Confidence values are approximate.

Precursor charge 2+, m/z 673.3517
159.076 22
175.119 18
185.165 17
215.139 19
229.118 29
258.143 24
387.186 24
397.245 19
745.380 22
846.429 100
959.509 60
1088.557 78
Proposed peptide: SAVEITQEALER
Match confidence: high
Mods: none | Calculated mass: 1344.6885 Da | Mass error: +0.3 ppm | Intensity explained: 92% | Backbone bonds with an ion: 6 of 11 | Order taken from the database: S1-A2, Q7-E11
Explained peaks:
- y_7, 846.429
- y_9, 1088.557
- y_8, 959.509
- int. VE, 229.118
- b_4, 387.186
- b_3, 258.143
- y_6, 745.380
- b_2, 159.076
- int. IT, 215.139
- y_1, 175.119

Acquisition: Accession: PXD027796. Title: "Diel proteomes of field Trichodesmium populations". The sample: organism: Trichodesmium; material: colonies of mixed morphology; setting: open ocean surface, subtropical Atlantic; extract: SDS protein extract, tryptic digest. The protein sample was treated with trypsin for digestion. Instrument = Q Exactive HF.